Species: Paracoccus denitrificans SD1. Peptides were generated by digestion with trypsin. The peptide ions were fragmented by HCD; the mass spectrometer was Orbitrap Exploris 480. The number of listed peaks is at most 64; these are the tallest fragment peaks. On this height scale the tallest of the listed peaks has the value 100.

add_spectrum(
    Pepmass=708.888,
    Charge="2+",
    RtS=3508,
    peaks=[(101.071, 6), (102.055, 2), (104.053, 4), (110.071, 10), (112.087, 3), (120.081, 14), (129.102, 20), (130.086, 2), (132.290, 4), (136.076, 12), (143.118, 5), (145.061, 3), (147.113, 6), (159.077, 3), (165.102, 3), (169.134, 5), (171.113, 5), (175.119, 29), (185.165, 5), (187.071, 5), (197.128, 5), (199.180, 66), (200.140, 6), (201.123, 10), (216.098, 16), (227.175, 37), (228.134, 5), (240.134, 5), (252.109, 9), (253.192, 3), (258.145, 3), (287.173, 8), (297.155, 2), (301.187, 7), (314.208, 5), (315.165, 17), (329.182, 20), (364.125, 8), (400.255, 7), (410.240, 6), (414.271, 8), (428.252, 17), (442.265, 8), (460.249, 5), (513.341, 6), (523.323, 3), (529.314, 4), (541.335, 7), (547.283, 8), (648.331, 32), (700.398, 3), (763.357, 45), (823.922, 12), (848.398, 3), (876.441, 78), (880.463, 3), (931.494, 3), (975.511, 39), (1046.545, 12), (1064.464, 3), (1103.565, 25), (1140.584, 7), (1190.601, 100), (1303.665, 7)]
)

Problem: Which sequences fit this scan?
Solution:
1. ILSGAVLDTSGLDR | 99%

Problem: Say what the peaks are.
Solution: y1 (175.119), y4 (460.249), y5 (547.283), y6 (648.331), y7 (763.357), y8 (876.441), y9 (975.511), y10 (1046.545), y11 (1103.565), y12 (1190.601), b2 (227.175), b3 (314.208), b5 (442.265), b6 (541.335), b6-H2O (523.323), a2 (199.180), a5 (414.271), a6 (513.341), int(AV-CO) (143.118), int(SG) (145.061), int(AV) (171.113), int(LS) (201.123), int(SGA) (216.098), int(GAV) (228.134), int(LSG-H2O) (240.134), int(LSG) (258.145), int(SGAV) (315.165), int(LSGA) (329.182), imm. R-NH3 (112.087)

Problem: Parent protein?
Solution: Electron transfer flavoprotein-ubiquinone oxidoreductase (Pden_0425, A1AZ45), residues 51 to 64.

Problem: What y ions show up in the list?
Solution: y1, y4, y5, y6, y7, y8, y9, y10, y11 and y12.